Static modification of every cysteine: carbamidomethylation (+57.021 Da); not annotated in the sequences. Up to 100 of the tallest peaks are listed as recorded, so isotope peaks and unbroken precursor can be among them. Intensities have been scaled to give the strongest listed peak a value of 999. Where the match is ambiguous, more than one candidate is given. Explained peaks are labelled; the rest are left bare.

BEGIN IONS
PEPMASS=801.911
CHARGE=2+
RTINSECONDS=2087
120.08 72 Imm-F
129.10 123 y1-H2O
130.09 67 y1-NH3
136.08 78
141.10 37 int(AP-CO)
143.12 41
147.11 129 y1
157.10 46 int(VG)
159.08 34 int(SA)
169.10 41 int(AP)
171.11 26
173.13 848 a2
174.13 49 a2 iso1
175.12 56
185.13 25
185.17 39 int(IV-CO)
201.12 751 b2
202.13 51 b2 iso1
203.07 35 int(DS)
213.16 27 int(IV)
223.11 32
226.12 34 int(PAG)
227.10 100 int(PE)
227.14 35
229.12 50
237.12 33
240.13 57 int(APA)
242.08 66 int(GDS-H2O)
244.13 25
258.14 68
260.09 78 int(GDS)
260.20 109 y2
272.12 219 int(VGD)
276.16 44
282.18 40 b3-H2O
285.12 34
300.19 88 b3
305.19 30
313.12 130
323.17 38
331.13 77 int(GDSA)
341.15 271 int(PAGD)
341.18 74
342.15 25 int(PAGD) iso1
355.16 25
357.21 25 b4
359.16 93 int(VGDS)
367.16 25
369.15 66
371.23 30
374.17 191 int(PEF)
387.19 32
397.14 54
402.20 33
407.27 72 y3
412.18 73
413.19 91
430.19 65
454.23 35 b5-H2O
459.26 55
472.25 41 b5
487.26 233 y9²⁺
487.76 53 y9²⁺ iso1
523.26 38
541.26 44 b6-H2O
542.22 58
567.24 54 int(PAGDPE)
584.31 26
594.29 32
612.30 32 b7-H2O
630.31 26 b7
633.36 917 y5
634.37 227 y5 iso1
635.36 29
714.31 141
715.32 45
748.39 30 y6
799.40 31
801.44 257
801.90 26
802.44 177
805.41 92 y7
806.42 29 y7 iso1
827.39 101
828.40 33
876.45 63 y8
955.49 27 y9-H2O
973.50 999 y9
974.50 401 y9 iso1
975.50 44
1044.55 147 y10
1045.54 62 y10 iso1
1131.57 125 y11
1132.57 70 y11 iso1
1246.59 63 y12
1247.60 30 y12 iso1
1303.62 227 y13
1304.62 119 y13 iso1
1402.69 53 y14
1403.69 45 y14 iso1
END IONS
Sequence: SIVGDSAPAGDPEFIK
How sure: 99%
Molecular formula: C71H111N17O25
Calculated monoisotopic mass: 1601.7937 Da
Bonds covered: 13 of 15
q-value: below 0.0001
Protein match: TnT (TpnT, A0A7D5FZP1)
Neutral mass: 1601.807 Da
Residues whose order the peaks leave open: S1-I2, P12-E13

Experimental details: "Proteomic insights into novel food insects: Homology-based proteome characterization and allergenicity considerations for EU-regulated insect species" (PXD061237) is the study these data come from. Six edible insect species were profiled by nanoflow LC-MS/MS to build homology-based protein databases and detect allergens. The design compares species rather than treatments. Recorded for this sample: material: dried whole insect powder. The peptides result from digestion with trypsin. The measurements were made on Q Exactive HF.